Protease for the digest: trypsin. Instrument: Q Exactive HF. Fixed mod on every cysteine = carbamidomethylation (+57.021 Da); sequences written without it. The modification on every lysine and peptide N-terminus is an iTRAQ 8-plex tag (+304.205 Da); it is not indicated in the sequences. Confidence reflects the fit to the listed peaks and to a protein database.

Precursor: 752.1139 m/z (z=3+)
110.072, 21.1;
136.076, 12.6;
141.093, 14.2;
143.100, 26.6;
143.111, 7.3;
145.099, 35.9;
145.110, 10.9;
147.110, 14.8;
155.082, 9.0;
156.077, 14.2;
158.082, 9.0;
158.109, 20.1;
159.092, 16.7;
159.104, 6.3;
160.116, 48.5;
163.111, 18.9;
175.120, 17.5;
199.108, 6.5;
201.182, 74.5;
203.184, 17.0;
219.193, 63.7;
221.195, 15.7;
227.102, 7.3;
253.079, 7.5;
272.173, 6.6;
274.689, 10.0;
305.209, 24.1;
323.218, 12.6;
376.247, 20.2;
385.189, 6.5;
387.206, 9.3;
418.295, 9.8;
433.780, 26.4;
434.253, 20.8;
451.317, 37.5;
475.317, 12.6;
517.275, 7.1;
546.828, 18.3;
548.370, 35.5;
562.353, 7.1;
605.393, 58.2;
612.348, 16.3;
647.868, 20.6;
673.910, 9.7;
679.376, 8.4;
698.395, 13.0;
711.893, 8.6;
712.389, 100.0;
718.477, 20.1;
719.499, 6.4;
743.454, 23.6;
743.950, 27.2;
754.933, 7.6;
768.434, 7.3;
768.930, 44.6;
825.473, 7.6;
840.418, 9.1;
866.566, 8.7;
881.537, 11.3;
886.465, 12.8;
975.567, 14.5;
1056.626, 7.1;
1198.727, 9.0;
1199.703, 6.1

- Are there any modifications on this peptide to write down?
  No, nothing to report.

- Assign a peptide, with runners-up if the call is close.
  * EKPEMAELIGPK	near certain, 99%

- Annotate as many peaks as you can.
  {"712.389": "b7²⁺", "605.393": "y3", "768.930": "b8²⁺", "451.317": "y1", "548.370": "y2", "433.780": "b2²⁺", "305.209": "tag ion", "434.253": "b1", "647.868": "b6²⁺", "718.477": "y4", "546.828": "b4²⁺", "612.348": "b5²⁺", "274.689": "y2²⁺", "825.473": "b9²⁺"}

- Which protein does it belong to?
  Spectrin beta chain (C7M84_024728, A0A423U089), residues 1342 to 1353.

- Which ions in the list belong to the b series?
  b1, b2, b4, b5, b6, b7, b8 and b9.